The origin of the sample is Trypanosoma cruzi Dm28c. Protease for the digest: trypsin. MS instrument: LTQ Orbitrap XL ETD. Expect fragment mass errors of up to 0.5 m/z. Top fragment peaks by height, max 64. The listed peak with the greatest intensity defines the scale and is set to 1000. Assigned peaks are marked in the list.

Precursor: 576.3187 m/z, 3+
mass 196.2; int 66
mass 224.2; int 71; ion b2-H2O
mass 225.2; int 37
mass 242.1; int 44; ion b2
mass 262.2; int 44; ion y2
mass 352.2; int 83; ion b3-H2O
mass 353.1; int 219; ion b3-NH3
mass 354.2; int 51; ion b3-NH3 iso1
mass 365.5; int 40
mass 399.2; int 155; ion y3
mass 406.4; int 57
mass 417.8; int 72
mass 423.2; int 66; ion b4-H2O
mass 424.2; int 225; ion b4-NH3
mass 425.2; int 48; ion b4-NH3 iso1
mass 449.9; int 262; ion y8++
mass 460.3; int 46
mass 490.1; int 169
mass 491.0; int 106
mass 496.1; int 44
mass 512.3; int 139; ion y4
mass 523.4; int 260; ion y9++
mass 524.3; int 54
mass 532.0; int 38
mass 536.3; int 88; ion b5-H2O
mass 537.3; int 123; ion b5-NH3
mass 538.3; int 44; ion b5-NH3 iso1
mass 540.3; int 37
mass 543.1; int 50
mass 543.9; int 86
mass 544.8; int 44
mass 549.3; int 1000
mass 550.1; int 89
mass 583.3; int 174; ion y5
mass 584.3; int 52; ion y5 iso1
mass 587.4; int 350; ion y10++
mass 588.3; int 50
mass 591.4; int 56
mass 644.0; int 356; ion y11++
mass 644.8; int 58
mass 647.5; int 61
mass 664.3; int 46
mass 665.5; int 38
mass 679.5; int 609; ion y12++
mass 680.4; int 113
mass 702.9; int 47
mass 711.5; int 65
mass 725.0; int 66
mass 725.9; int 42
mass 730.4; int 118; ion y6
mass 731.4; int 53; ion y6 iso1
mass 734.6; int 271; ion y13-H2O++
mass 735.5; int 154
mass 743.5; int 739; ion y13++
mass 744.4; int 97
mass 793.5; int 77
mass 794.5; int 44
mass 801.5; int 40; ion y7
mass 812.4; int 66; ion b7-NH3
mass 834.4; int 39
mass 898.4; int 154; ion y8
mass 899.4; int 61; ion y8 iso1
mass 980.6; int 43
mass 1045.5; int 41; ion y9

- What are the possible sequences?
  {"QLQALKFPAM(+15.99)AIHSR": "confident, 99%"}

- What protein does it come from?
  RNA helicase (TCDM_04204, V5B1V6), residues 302 to 316.

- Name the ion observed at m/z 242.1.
  Assignment for m/z 242.1: b2, i.e. the first 2 residues (QL), charge 1+.